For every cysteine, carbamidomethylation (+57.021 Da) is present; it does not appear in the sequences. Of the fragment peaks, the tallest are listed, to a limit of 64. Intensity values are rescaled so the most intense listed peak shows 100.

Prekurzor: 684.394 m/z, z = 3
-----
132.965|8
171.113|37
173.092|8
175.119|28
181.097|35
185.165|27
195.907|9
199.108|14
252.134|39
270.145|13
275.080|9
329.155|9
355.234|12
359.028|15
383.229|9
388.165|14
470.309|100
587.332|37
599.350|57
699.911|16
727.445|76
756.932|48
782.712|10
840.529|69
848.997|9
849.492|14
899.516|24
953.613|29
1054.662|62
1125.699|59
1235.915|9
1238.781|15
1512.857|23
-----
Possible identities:
1. GVPTAINCLATLLKEPVVR, 0.99
Chemical formula: C91H159N25O26S
Explained intensity: 86%
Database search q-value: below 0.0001
Source protein: V-type proton ATPase subunit H (KK1_035946, A0A151RJ99)
Taxon: Cajanus cajan
Fragment matches: {"175.12": "y1", "470.31": "y4", "599.35": "y5", "727.45": "y6", "840.53": "y7", "953.61": "y8", "1054.66": "y9", "1125.70": "y10", "1238.78": "y11", "699.91": "y12^2", "1512.86": "y13", "756.93": "y13^2", "849.00": "y15^2", "899.52": "y16^2", "171.11": "PT-28 internal", "173.09": "TA internal", "181.10": "PT-18 internal", "199.11": "PT internal", "252.13": "PTA-18 internal", "270.15": "PTA internal", "275.08": "NC internal", "383.23": "PTAI internal", "388.17": "INC internal", "849.49": "y15^2+i"}

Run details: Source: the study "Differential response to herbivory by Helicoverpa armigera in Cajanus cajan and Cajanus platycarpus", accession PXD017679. The sample under study is from Cajanus cajan. Leaf protein extraction, FASP digestion with trypsin, C18 stage-tip cleanup, LC-MS/MS on Q Exactive HF. Conditions of this sample: material: leaf. Enzyme used for proteolysis: trypsin. Mass spectrometer: Q Exactive HF.